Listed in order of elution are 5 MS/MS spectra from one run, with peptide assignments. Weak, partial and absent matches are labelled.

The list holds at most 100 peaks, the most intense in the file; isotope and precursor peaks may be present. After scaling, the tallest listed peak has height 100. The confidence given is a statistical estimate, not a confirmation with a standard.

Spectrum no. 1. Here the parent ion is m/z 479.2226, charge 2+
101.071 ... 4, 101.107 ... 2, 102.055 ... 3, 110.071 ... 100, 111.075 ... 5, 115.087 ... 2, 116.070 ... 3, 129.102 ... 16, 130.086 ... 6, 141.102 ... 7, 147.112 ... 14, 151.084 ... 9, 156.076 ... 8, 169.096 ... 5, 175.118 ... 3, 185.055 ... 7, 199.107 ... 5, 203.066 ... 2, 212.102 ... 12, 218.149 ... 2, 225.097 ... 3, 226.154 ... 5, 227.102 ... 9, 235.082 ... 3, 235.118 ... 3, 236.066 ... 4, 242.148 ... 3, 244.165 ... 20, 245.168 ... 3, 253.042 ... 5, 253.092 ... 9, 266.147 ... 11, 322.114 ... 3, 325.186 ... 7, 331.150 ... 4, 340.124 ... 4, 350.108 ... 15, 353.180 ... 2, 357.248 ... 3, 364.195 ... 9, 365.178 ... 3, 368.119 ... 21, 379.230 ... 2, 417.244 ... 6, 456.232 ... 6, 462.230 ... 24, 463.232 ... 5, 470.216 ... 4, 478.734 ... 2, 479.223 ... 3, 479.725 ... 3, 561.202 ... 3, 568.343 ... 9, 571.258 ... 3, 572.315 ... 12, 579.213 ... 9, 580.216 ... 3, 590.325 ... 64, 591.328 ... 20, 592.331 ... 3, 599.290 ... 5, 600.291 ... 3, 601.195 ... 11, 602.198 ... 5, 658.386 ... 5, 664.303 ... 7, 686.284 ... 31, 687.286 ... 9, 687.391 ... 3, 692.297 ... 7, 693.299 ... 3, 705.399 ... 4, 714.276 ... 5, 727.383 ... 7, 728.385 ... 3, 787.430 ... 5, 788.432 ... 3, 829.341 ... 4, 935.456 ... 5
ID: DDHPNLPK, carrying a sodium ion in place of a proton (+21.982 Da) at an undetermined site
Probability: 0.90
Precursor neutral mass: 956.431 Da
Interpreted peaks: 110.07 (immonium H), 686.28 (a6), 244.17 (y2), 129.10 (y1-H2O), 147.11 (y1), 601.20 (b5), 687.29 (a6 M+1), 568.34 (y5), 325.19 (int PNL), 130.09 (y1-NH3), 714.28 (b6), 226.15 (y2-H2O), 602.20 (b5 M+1), 111.08 (immonium H M+1), 253.04 (b2), 470.22 (prec-H2O^2), 705.40 (y6), 479.22 (prec^2), 479.73 (prec^2 M+1), 357.25 (y3), 245.17 (y2 M+1), 101.11 (immonium K)

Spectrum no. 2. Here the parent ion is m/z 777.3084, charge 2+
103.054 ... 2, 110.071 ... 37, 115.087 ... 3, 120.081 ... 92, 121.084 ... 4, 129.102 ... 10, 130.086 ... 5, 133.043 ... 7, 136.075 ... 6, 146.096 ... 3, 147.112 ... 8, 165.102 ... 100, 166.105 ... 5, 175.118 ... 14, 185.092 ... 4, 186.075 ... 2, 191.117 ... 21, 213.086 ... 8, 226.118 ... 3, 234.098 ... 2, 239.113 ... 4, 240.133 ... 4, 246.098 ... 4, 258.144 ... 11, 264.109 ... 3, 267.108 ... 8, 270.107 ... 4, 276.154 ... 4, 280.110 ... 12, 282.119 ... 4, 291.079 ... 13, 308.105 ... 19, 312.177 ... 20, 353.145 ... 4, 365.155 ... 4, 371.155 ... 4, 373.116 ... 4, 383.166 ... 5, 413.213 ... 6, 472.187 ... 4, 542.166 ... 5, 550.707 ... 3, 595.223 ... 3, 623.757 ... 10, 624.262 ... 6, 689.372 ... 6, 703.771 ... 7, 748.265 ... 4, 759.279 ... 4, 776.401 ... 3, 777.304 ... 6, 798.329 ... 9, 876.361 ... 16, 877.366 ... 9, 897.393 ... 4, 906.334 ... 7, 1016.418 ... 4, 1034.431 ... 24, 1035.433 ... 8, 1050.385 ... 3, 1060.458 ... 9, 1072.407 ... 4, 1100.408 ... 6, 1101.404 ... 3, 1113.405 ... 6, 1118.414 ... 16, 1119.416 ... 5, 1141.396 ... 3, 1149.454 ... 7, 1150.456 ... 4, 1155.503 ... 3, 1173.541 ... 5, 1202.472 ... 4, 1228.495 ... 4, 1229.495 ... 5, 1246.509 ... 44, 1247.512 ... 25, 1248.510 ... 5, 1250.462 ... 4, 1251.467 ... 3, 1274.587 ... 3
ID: unassigned
Precursor neutral mass: 1552.602 Da

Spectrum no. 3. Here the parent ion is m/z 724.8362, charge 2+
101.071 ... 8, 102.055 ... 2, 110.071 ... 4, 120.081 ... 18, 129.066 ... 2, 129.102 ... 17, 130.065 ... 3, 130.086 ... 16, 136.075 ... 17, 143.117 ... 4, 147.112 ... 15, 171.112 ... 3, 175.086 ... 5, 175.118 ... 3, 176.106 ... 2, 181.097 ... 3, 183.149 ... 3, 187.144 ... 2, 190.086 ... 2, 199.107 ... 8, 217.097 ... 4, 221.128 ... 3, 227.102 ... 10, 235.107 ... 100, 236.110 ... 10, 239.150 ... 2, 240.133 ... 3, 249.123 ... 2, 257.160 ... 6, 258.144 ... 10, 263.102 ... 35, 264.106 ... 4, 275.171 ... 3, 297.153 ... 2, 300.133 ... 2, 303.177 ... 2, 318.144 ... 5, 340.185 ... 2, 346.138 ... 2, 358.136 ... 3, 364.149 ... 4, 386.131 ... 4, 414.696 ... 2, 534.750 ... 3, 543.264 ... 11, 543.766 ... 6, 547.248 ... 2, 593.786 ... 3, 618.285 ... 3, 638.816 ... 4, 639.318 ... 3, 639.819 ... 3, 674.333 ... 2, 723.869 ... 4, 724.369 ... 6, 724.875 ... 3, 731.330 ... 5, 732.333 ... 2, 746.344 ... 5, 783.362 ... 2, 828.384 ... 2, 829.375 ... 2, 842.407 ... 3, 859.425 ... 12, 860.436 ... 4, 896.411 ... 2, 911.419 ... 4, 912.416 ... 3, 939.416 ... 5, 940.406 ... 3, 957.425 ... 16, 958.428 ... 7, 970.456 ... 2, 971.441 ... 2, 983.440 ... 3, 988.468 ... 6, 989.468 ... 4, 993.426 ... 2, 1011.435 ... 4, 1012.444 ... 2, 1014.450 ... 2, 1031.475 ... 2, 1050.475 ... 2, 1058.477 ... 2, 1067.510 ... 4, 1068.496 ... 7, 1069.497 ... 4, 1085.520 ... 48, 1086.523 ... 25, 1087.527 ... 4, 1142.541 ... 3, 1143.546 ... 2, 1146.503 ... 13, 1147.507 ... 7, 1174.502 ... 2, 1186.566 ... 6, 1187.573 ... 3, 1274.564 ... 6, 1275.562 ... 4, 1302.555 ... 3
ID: not identified
Precursor neutral mass: 1447.658 Da

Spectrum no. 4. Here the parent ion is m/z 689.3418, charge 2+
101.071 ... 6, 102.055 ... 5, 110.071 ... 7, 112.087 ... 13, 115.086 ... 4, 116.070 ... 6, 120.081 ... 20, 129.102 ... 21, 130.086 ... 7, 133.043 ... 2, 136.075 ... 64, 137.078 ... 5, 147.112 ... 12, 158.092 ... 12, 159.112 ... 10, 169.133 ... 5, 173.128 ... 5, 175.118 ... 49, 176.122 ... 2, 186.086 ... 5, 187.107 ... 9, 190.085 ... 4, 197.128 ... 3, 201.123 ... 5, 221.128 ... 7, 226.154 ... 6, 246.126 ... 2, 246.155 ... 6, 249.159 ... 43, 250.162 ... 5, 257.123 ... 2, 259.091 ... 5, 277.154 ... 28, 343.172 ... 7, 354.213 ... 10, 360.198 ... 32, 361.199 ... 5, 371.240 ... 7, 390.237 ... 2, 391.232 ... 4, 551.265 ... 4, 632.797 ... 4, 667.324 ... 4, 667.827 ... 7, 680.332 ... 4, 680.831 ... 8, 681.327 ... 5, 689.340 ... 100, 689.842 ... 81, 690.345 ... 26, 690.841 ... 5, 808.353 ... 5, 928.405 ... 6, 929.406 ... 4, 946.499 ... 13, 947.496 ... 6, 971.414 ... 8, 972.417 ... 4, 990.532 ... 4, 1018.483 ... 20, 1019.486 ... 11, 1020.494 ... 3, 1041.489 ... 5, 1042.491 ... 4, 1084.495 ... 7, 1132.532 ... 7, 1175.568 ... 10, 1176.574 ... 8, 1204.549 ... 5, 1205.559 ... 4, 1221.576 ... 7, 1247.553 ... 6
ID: IYLYTLNDNAR + a sodium ion in place of a proton (+21.982 Da) (site open)
Probability: 0.90
From protein: Fibronectin (FN1, Q28377)
Location: 1972-1982
Organism: Equus caballus
Precursor neutral mass: 1376.669 Da
Interpreted peaks: 689.34 (prec^2), 689.84 (prec^2 M+1), 136.08 (immonium Y), 175.12 (y1), 249.16 (a2), 360.20 (y3), 277.15 (b2), 690.35 (prec^2 M+2), 1018.48 (b8), 112.09 (immonium R-NH3), 158.09 (y1-NH3), 1019.49 (b8 M+1), 971.41 (y8-NH3), 680.83 (prec-NH3^2), 1132.53 (b9), 343.17 (y3-NH3), 1084.50 (y9-NH3), 1247.55 (y10-NH3), 246.16 (y2), 690.84 (prec^2 M+3), 186.09 (int NA), 361.20 (y3 M+1), 681.33 (prec-NH3^2 M+1), 250.16 (a2 M+1), 808.35 (y7-NH3), 137.08 (immonium Y M+1), 551.27 (y9^2), 972.42 (y8-NH3 M+1), 632.80 (y10^2), 680.33 (prec-H2O^2), 1020.49 (b8 M+2), 390.24 (b3), 176.12 (y1 M+1)

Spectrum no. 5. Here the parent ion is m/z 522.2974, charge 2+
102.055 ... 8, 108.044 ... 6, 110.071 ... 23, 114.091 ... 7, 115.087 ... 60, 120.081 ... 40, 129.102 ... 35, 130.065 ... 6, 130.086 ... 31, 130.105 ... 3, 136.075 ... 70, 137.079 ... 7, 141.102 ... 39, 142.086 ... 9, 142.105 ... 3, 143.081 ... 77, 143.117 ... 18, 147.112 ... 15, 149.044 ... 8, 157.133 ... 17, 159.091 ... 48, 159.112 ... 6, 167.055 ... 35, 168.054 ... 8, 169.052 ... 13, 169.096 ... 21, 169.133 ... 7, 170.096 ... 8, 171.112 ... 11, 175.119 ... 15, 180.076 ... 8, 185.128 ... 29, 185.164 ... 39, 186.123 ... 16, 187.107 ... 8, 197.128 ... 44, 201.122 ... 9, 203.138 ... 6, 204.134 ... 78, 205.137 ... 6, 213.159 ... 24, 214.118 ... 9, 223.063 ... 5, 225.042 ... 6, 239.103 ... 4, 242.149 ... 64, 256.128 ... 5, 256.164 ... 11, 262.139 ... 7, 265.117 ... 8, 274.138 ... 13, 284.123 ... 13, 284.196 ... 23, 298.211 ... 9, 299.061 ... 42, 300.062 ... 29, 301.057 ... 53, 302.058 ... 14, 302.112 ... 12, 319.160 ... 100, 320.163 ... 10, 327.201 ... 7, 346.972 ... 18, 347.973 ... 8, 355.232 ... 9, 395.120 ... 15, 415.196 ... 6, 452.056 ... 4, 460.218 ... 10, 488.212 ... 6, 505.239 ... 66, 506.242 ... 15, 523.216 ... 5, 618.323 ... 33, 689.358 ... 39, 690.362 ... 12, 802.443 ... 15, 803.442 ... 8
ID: AAVLALWD[Carbamidomethyl]K
Probability: 0.70
Other contenders: something unlisted 0.30
Precursor neutral mass: 1042.580 Da
Interpreted peaks: 319.16 (y2), 143.08 (b2), 505.24 (y3), 242.15 (b3), 115.09 (a2), 159.09 (immonium W), 689.36 (y5), 129.10 (y1-H2O), 618.32 (y4), 130.09 (y1-NH3), 284.20 (int AVL), 147.11 (y1), 802.44 (y6), 506.24 (y3 M+1), 690.36 (y5 M+1), 320.16 (y2 M+1), 298.21 (int LAL), 355.23 (b4), 803.44 (y6 M+1), 488.21 (y3-NH3), 130.11 (y1-H2O M+1)

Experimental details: This sample is of Equus caballus origin. Synovial fluid from horses with varying osteoarthritis severity was analysed by label-free proteomics, both native and after ProteoMiner depletion. The study aims to find protein markers that stratify osteoarthritis severity. Experimental condition: material: synovial fluid; extract: ProteoMiner depleted. Protein digestion was performed with trypsin. Measurements were performed with Q Exactive as the instrument.